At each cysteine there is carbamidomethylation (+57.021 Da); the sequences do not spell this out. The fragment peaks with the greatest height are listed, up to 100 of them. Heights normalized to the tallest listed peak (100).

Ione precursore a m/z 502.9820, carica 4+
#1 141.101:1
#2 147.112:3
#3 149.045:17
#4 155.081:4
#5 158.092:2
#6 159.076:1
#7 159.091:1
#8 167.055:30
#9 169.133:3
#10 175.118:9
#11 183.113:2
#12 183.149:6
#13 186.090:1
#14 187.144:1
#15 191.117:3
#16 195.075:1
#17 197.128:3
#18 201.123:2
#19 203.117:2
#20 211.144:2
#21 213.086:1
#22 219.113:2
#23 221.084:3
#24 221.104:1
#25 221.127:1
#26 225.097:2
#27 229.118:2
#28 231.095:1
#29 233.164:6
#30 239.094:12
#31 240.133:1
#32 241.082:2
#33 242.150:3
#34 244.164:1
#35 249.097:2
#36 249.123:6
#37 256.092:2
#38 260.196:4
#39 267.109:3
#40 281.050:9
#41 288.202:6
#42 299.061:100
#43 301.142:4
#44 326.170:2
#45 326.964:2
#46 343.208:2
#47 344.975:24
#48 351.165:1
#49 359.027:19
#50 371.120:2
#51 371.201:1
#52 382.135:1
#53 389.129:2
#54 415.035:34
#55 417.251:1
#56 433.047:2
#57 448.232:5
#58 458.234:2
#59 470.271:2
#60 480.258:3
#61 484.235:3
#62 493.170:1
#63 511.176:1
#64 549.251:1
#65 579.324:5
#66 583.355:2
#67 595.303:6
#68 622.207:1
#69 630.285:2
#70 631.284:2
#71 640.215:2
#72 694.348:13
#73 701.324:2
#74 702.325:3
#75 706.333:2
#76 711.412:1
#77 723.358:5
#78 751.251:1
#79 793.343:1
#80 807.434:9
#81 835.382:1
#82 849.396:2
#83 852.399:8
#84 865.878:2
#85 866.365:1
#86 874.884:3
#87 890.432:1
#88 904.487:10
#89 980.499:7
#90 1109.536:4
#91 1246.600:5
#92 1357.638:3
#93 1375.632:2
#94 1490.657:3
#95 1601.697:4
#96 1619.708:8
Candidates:
- LFEEDEHEKEQFCIR (high, 99%)
Modified residues: only the fixed ones | Chemical formula: C87H129N23O30S | Error: -0.4 ppm | Order taken from the database: L1-F2
Interpreted peaks:
175.12 y1
1619.71 y12
852.40 y6
980.50 y7
595.30 y4
233.16 a2
288.20 y2
1246.60 y9
723.36 y5
448.23 y3
1601.70 y12-H2O
1109.54 y8
1490.66 y11
874.88 y13++
1357.64 y10-H2O
865.88 y13-H2O++
158.09 y1-NH3
706.33 y5-NH3
1375.63 y10
866.37 y13-NH3++
835.38 y6-NH3

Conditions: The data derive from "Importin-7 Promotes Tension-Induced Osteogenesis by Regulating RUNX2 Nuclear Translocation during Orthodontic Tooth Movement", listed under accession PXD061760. Species: Rattus norvegicus. Experimental condition: material: bone marrow mesenchymal stem cells (lysate); pull-down: IgG control; extract: immunoprecipitate. Cleaved with trypsin. Run on Q Exactive. Fragment m/z values are singly charged equivalents where a charge could be assigned, and as recorded otherwise.